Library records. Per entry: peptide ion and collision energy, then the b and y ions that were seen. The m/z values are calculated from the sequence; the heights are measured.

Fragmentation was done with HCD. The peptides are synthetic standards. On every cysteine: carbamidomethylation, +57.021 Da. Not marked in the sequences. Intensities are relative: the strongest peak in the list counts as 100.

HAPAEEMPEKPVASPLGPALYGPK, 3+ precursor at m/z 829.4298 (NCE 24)
209.1033(72) b(2)
244.1656(2) y(2)
301.1870(3) y(3)
464.2504(2) y(4)
506.2358(2) b(5)
506.7949(5) y(10) 2+
550.3110(2) y(11) 2+
609.2846(2) b(11) 2+
635.2784(4) b(6)
658.8188(3) b(12) 2+
683.8901(15) y(14) 2+
694.3373(3) b(13) 2+
737.8534(6) b(14) 2+
745.4243(4) y(7)
747.9376(5) y(15) 2+
766.3188(20) b(7)
802.4457(7) y(8)
842.9218(2) b(16) 2+
860.9852(9) y(17) 2+
871.4326(1) b(17) 2+
915.5298(2) y(9)
926.5055(5) y(18) 2+
991.0268(2) y(19) 2+
992.4142(8) b(9)
1012.0195(2) b(20) 2+
1012.5826(20) y(10)
1055.5481(2) y(20) 2+
1091.0667(2) y(21) 2+
1099.6146(10) y(11)
1120.5092(9) b(10)
1122.0619(2) b(22) 2+
1139.5930(100) y(22) 2+
1170.6517(8) y(12)
1175.1116(6) y(23) 2+
1269.7201(1) y(13)
1366.7729(16) y(14)
1720.9633(1) y(17)

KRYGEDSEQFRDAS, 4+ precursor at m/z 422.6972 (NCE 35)
106.0499(100) y(1)
177.0870(5) y(2)
253.1477(2) b(4) 2+
285.2033(8) b(2)
298.1454(2) y(5) 2+
317.6690(20) b(5) 2+
362.1747(2) y(6) 2+
375.1825(72) b(6) 2+
418.6985(54) b(7) 2+
448.2150(47) y(4)
466.2250(6) b(11) 3+
483.2198(43) b(8) 2+
504.5673(40) b(12) 3+
528.2463(3) b(13) 3+
595.2834(92) y(5)
634.3307(29) b(5)
723.3420(14) y(6)
749.3577(28) b(6)
756.3473(17) b(12) 2+
836.3897(9) b(7)
965.4323(4) b(8)

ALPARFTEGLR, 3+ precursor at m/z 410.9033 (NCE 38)
175.1190(53) y(1)
185.1284(14) b(2)
288.2030(4) y(2)
345.2245(41) y(3)
439.7458(11) y(7) 2+
474.2671(14) y(4)
475.2643(87) y(8) 2+
523.7907(100) y(9) 2+
575.3148(16) y(5)
722.3832(28) y(6)

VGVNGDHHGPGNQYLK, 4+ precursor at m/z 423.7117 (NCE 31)
147.1128(82) y(1)
157.0972(65) b(2)
260.1969(47) y(2)
381.1760(5) b(12) 3+
410.2216(14) y(7) 2+
423.2602(35) y(3)
437.2017(11) b(9) 2+
438.7323(4) y(8) 2+
479.5604(5) y(13) 3+
507.2618(15) y(9) 2+
514.2388(17) b(11) 2+
551.3188(13) y(4)
571.2603(24) b(12) 2+
575.7913(34) y(10) 2+
635.2896(15) b(13) 2+
661.8154(30) y(12) 2+
665.3617(9) y(5)
679.3158(6) b(7)
718.8369(100) y(13) 2+
722.3832(14) y(6)
819.4359(21) y(7)
876.4574(43) y(8)
1013.5163(14) y(9)

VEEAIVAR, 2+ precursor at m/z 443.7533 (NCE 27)
175.1190(6) y(1)
229.1183(50) b(2)
229.6579(1) y(4) 2+
246.1561(9) y(2)
345.2245(23) y(3)
358.1609(8) b(3)
429.1980(4) b(4)
458.3085(19) y(4)
529.3456(34) y(5)
658.3882(100) y(6)
787.4308(27) y(7)

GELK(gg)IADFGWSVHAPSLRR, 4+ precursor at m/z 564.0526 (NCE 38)
175.1190(47) y(1)
187.0713(29) b(2)
279.4998(11) y(7) 3+
300.1554(16) b(3)
314.6981(8) y(5) 2+
341.5333(5) y(9) 3+
350.2166(14) y(6) 2+
418.7461(38) y(7) 2+
468.2803(20) y(8) 2+
511.7963(100) y(9) 2+
542.2933(19) b(4)
604.8360(39) y(10) 2+
628.3889(36) y(5)
633.3467(89) y(11) 2+
655.3774(11) b(5)
699.4260(22) y(6)
706.8809(69) y(12) 2+
764.3944(34) y(13) 2+
799.9130(60) y(14) 2+
836.4849(10) y(7)
841.4414(5) b(7)
856.4550(19) y(15) 2+
1045.5312(4) b(9)

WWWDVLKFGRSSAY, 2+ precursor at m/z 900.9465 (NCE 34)
182.0812(9) y(1)
253.1183(4) y(2)
373.1659(93) b(2)
458.2378(5) y(8) 2+
514.7798(4) y(9) 2+
559.2452(9) b(3)
564.3140(9) y(10) 2+
583.2834(7) y(5)
621.8275(10) y(11) 2+
640.3049(49) y(6)
674.2722(19) b(4)
714.8671(44) y(12) 2+
773.3406(6) b(5)
787.3734(100) y(7)
807.9068(33) y(13) 2+
886.4246(2) b(6)
915.4683(96) y(8)
1028.5524(96) y(9)
1127.6207(59) y(10)
1161.5880(2) b(8)
1242.6477(74) y(11)
1428.7271(99) y(12)
1614.8064(9) y(13)

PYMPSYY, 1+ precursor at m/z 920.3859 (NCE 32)
182.0812(7) y(1)
261.1234(100) b(2)
345.1445(48) y(2)
392.1638(16) b(3)
432.1765(9) y(3)
489.2166(6) b(4)
529.2293(74) y(4)
660.2698(13) y(5)
739.3120(2) b(6)

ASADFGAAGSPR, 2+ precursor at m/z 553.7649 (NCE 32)
159.0764(26) b(2)
175.1190(3) y(1)
230.1135(3) b(3)
272.1717(8) y(2)
345.1405(21) b(4)
359.2037(6) y(3)
381.6983(4) y(8) 2+
416.2252(26) y(4)
487.2623(38) y(5)
492.2089(3) b(5)
549.2303(3) b(6)
558.2994(23) y(6)
615.3209(100) y(7)
620.2675(2) b(7)
762.3893(43) y(8)
877.4163(32) y(9)
948.4534(16) y(10)
1035.4854(2) y(11)

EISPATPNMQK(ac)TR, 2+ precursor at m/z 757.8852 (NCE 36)
175.1190(4) y(1)
243.1339(5) b(2)
276.1666(4) y(2)
446.2722(6) y(3)
458.7371(12) y(7) 2+
509.2609(4) y(8) 2+
574.3307(7) y(4)
593.3058(1) y(10) 2+
705.3712(7) y(5)
819.4141(9) y(6)
916.4669(100) y(7)
1017.5146(18) y(8)
1088.5518(12) y(9)
1185.6045(25) y(10)
1272.6365(10) y(11)

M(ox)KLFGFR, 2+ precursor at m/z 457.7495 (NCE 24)
175.1190(6) y(1)
276.1376(32) b(2)
322.1874(2) y(2)
379.2088(21) y(3)
384.2318(5) y(6) 2+
389.2217(31) b(3)
526.2772(74) y(4)
536.2901(6) b(4)
639.3613(100) y(5)
740.3800(3) b(6)
767.4563(10) y(6)

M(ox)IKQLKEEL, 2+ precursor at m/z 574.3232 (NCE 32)
132.1019(55) y(1)
261.1267(36) b(2)
379.7333(9) b(6) 2+
389.2217(23) b(3)
390.1871(9) y(3)
444.2635(69) y(7) 2+
508.7759(48) b(8) 2+
517.2803(42) b(4)
518.2820(96) y(4)
630.3643(78) b(5)
631.3661(56) y(5)
758.4593(22) b(6)
759.4247(38) y(6)
887.5197(100) y(7)